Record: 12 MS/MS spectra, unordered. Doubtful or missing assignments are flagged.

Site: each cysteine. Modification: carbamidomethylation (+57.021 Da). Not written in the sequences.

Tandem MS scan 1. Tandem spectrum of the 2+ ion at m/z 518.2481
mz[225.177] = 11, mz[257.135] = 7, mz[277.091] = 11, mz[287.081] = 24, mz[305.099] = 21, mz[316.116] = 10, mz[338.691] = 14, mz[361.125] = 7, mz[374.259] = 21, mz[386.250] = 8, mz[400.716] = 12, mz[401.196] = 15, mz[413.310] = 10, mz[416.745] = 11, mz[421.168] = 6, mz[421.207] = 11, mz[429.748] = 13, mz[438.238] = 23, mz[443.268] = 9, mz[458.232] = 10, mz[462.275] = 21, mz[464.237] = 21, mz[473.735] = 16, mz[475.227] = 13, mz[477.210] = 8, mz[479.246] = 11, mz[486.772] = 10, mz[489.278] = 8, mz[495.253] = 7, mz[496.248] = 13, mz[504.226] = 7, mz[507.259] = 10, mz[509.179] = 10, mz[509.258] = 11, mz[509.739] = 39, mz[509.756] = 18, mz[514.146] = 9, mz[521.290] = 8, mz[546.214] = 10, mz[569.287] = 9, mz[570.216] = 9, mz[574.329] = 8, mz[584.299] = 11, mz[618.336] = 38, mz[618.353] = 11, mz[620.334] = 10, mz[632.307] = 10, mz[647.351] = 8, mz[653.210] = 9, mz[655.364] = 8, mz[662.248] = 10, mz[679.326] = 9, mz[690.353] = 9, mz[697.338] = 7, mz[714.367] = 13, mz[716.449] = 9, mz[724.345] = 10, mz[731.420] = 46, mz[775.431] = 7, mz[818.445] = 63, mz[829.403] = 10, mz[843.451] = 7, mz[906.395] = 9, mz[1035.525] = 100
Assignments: a3 = 277.09 | b3-H2O = 287.08 | int EDA = 316.12 | y7-H2O++ = 400.72 | y8++ = 438.24 | y4 = 489.28 | parent-NH3++ = 509.74 | b6 = 662.25 | y6-NH3 = 714.37 | y7 = 818.45
What it could be: {"CGSIEDAKR": "70%"}

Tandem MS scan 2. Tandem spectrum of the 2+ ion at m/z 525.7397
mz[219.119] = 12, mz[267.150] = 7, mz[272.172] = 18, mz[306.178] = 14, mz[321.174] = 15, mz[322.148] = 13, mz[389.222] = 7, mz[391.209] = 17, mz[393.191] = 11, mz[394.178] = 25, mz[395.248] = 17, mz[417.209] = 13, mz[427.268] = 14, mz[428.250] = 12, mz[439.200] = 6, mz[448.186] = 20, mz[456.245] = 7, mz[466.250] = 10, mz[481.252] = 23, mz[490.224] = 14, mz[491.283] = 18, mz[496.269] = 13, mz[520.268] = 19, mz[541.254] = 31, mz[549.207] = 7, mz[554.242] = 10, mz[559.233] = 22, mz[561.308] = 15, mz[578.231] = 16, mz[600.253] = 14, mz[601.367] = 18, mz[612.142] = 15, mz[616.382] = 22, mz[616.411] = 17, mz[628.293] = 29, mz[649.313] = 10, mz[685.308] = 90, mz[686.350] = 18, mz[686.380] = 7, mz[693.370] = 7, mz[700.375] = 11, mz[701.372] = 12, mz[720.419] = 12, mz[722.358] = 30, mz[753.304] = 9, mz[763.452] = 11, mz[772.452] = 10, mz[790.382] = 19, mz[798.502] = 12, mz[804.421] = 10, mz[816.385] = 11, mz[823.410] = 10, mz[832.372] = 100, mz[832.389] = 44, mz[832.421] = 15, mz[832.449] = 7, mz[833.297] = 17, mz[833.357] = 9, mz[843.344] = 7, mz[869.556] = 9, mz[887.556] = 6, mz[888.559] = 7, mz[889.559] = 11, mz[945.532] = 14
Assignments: y3 = 394.18 | int FFGS = 439.20 | y8++ = 490.22 | y4 = 541.25 | y6 = 685.31 | y7 = 832.37
What it could be: {"AFFGSFCSK": "90%"}

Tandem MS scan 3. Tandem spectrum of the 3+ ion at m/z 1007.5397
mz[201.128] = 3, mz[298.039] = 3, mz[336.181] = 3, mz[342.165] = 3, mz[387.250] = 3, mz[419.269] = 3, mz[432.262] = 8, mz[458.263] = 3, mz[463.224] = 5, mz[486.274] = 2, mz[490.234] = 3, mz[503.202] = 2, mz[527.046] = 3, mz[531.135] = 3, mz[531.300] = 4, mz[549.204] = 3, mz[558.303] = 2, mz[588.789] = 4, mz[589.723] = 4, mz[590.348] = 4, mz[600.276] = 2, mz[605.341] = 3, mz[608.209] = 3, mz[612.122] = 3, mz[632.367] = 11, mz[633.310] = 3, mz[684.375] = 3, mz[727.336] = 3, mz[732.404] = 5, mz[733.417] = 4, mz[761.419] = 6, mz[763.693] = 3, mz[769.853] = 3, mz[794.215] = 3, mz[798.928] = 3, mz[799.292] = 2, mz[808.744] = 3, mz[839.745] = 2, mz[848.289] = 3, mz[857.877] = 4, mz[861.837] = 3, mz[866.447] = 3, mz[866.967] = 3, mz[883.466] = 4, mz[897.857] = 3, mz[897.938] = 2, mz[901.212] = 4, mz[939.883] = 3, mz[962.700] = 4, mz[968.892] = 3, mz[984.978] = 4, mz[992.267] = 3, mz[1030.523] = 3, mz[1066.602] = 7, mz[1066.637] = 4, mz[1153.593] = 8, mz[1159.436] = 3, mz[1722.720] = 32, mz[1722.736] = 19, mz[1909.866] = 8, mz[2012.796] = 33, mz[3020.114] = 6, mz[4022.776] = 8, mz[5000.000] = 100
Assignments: no assignments
What it could be: no peptide assigned

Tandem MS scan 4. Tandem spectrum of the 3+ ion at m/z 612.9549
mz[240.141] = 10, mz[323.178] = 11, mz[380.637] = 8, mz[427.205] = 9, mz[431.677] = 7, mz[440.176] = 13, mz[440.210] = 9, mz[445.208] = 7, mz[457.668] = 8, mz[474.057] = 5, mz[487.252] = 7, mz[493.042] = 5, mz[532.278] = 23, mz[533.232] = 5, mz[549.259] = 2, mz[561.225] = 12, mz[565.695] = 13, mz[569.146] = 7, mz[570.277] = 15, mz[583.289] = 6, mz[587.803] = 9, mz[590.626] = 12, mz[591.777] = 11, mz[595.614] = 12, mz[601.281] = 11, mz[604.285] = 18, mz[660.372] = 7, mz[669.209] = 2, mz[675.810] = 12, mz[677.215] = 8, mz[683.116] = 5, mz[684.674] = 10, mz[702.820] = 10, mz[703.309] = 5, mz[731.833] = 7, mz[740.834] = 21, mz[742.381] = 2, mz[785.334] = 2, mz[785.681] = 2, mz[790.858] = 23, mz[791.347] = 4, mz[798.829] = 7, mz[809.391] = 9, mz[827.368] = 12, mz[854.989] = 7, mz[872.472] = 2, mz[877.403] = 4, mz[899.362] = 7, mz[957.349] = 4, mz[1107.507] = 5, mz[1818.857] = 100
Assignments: b4 = 487.25 | y5 = 532.28 | y6 = 660.37 | y12++ = 675.81 | y14++ = 790.86
What it could be: {"QKTEDESEETKEANAK": "85%"}

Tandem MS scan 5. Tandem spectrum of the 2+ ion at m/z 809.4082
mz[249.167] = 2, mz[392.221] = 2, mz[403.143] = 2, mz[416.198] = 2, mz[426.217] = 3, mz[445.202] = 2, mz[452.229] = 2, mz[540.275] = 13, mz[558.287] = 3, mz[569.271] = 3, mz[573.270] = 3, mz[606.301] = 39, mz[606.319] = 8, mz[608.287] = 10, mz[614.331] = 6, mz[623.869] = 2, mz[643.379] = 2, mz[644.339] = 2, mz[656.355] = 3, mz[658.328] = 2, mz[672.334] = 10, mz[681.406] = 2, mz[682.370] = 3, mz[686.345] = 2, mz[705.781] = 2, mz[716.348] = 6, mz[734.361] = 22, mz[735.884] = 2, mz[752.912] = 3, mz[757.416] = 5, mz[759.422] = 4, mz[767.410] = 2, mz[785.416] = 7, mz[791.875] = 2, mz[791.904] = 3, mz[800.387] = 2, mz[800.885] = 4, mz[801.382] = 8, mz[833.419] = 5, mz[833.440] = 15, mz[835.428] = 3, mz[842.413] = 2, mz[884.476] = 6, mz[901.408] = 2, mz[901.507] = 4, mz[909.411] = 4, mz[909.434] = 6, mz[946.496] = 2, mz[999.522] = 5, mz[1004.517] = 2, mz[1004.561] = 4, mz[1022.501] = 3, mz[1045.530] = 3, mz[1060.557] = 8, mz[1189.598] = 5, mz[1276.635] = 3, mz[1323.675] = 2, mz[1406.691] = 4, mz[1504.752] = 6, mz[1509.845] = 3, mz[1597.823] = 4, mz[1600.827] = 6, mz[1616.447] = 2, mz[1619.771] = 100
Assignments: y5 = 614.33 | b8-H2O = 716.35 | b8 = 734.36 | y8 = 785.42 | parent-NH3++ = 800.89 | parent-NH3++ isotope = 801.38 | b9 = 833.42 | y9 = 884.48
What it could be: {"GGSVGGYRVGGGREGPR": "30%"}

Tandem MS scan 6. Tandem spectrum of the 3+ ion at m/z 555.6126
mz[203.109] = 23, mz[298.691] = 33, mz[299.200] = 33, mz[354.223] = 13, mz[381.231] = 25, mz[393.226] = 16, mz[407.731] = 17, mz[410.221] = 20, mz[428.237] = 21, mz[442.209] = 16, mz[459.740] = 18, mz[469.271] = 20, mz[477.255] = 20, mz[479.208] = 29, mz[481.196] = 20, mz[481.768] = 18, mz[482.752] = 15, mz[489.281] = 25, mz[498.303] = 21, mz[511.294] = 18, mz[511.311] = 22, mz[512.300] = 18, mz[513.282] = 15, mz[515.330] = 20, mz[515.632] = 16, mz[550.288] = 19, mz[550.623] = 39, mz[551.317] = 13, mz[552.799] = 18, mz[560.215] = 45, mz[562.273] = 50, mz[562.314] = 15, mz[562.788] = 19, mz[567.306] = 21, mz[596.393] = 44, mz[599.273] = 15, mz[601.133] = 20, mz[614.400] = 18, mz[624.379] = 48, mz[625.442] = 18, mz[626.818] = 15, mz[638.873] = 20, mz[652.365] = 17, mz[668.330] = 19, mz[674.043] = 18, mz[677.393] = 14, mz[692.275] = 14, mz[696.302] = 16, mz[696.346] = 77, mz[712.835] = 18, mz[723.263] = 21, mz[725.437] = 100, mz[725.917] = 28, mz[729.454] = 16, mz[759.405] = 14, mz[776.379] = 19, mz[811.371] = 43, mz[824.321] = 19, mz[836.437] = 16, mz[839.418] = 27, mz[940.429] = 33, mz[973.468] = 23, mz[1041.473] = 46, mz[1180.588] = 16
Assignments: no assignments
What it could be: no reliable match

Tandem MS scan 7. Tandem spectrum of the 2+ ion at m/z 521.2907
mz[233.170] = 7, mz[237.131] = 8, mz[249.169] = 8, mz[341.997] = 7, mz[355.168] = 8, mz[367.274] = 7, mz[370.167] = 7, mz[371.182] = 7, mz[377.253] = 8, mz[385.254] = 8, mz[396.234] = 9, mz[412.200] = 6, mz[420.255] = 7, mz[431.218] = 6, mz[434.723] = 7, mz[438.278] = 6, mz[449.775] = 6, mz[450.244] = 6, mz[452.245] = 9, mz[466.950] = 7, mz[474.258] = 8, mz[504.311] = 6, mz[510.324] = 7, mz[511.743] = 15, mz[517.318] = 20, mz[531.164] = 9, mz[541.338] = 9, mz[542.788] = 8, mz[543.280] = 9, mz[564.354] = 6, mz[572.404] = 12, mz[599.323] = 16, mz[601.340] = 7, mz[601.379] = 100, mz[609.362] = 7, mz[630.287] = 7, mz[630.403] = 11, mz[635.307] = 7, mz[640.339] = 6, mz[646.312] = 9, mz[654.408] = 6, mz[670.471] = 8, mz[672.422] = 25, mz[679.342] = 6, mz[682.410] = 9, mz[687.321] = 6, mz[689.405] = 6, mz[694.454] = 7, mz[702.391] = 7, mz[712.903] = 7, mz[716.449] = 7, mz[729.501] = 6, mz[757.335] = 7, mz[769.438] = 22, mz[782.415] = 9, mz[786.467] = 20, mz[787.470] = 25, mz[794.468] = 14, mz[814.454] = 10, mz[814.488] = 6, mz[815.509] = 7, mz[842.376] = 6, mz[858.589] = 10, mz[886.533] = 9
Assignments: b4 = 370.17 | y5 = 601.38 | y6 = 672.42 | y7-NH3 = 769.44 | y7 = 786.47
What it could be: {"[Acetyl]-AAANAPIIMK": "35%"}

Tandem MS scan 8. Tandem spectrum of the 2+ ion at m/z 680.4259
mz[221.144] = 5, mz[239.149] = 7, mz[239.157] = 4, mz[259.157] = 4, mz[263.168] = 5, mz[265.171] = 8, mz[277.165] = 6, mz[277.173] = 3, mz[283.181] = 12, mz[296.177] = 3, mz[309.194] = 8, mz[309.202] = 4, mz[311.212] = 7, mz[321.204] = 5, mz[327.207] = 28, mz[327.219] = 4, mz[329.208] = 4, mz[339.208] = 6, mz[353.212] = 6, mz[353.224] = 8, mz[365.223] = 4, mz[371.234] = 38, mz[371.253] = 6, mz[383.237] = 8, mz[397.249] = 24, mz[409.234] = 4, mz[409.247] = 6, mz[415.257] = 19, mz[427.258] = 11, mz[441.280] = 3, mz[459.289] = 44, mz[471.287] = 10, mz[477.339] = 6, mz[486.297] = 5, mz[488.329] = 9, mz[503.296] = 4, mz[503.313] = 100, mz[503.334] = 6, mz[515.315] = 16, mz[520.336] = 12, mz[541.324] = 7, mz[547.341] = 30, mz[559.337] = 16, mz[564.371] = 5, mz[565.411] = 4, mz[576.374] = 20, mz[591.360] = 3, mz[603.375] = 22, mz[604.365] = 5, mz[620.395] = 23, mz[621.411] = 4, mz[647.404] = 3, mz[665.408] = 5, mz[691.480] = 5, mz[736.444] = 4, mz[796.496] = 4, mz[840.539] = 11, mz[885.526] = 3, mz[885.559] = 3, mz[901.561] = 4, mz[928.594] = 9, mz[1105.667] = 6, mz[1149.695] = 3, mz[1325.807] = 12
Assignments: no assignments
What it could be: not identified

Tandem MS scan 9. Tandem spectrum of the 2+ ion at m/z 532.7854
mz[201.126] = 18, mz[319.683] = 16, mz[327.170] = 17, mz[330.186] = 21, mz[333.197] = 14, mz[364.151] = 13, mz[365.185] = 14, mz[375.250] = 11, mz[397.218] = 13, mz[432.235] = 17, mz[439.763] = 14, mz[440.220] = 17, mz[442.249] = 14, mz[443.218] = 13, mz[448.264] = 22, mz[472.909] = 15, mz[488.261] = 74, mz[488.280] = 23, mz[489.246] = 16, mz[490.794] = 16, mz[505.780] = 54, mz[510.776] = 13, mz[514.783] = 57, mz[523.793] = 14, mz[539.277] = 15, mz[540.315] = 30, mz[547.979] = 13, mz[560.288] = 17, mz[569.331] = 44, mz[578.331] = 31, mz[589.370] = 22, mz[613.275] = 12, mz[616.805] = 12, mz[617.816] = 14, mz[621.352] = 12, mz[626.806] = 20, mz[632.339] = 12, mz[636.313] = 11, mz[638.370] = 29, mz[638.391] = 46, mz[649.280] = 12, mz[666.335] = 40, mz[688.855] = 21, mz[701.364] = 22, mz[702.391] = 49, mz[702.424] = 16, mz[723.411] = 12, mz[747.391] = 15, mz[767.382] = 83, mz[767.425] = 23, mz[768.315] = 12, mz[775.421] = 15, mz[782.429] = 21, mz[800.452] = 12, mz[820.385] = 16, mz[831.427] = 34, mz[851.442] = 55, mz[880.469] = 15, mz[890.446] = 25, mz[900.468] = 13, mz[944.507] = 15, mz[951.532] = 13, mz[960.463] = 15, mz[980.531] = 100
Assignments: no assignments
What it could be: no reliable match

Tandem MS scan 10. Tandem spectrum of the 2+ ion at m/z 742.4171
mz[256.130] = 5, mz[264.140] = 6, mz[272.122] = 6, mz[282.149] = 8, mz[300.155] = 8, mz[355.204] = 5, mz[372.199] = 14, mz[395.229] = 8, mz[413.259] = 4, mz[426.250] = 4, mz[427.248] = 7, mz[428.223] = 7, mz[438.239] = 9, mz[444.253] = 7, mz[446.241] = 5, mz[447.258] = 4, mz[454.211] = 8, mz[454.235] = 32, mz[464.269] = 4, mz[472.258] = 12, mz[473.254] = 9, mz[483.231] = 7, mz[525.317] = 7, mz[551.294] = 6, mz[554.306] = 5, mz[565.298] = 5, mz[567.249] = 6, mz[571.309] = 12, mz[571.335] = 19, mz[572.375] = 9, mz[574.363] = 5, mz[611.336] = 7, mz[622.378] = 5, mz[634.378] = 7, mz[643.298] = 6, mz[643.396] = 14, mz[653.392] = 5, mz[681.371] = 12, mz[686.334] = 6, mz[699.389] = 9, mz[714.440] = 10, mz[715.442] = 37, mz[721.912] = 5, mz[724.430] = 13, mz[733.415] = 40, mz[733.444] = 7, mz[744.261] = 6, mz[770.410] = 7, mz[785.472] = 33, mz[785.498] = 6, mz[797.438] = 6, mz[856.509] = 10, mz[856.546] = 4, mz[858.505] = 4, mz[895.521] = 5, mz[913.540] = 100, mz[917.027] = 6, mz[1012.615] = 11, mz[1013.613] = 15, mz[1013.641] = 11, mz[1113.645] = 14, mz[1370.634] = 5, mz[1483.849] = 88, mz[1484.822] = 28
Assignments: no assignments
What it could be: none found

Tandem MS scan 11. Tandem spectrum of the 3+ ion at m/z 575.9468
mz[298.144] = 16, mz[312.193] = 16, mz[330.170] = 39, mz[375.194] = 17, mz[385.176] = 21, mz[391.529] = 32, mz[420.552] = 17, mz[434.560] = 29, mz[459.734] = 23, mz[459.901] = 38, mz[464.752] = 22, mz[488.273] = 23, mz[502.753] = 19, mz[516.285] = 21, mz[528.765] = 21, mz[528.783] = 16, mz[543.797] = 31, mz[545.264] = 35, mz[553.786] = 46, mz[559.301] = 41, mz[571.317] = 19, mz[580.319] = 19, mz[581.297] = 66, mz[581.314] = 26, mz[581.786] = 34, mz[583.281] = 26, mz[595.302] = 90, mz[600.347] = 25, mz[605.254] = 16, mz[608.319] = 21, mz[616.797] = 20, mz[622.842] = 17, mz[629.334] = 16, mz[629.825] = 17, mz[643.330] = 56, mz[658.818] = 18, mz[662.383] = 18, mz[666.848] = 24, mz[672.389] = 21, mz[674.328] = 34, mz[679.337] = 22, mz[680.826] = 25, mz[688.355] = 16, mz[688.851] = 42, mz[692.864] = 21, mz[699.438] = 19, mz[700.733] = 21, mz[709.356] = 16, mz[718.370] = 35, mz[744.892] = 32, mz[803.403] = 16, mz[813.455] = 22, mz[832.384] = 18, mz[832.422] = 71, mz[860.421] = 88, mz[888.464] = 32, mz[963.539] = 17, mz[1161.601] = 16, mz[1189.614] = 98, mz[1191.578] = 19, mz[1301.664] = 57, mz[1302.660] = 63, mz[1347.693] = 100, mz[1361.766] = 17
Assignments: no assignments
What it could be: no reliable match

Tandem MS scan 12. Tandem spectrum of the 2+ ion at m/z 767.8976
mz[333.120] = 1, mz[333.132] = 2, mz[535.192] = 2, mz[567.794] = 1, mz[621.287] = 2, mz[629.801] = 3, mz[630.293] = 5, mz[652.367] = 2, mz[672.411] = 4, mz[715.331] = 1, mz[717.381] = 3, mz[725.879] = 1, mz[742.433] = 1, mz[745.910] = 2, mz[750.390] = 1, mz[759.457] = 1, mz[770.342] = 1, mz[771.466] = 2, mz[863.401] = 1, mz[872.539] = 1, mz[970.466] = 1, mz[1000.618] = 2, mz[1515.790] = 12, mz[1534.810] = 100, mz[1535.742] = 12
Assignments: no assignments
What it could be: no peptide assigned

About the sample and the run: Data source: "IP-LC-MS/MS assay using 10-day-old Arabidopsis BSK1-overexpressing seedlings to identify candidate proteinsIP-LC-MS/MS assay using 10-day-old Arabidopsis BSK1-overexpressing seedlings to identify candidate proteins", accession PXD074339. In terms of species, the sample is from Arabidopsis thaliana. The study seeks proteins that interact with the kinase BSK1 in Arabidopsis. Sample details: material: seedlings; time: 10 days; extract: anti-GFP immunoprecipitation. The proteins were cleaved with trypsin. The instrument in this experiment was timsTOF Pro; ions were fragmented by CID.